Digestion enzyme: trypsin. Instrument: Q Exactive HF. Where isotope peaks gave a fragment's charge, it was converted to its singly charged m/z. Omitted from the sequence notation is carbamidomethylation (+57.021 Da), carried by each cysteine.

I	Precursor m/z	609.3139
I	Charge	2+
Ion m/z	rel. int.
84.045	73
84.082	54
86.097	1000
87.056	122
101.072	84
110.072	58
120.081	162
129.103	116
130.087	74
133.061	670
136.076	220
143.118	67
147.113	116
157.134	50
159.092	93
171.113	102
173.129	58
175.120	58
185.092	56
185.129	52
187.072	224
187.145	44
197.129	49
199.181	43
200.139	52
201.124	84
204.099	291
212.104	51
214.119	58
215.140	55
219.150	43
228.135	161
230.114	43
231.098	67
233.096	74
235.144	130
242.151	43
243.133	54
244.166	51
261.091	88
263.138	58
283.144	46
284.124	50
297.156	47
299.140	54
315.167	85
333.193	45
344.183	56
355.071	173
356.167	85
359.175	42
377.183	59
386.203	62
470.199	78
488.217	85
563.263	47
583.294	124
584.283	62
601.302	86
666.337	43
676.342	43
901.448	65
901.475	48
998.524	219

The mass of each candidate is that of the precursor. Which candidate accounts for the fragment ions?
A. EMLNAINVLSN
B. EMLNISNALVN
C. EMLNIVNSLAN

Answer: C

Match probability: 99%
Peak labels: imm(E-H2O) = 84.045, imm(L/I) = 86.097, imm(N) = 87.056, y1 = 133.061, int(LA-CO) = 157.134, int(SL-CO) = 173.129, int(LA) = 185.129, y2-NH3 = 187.072, int(LN-CO) = 200.139, int(SL) = 201.124, y2 = 204.099, int(VN) = 214.119, int(LN) = 228.135, a2 = 233.096, b2 = 261.091, int(NSL-H2O) = 297.156, int(NSL) = 315.167, b3-H2O = 356.167, int(MLN) = 359.175, y4-H2O = 386.203, b4 = 488.217, b5-H2O = 583.294, b5-NH3 = 584.283, b5 = 601.302, b8 = 901.448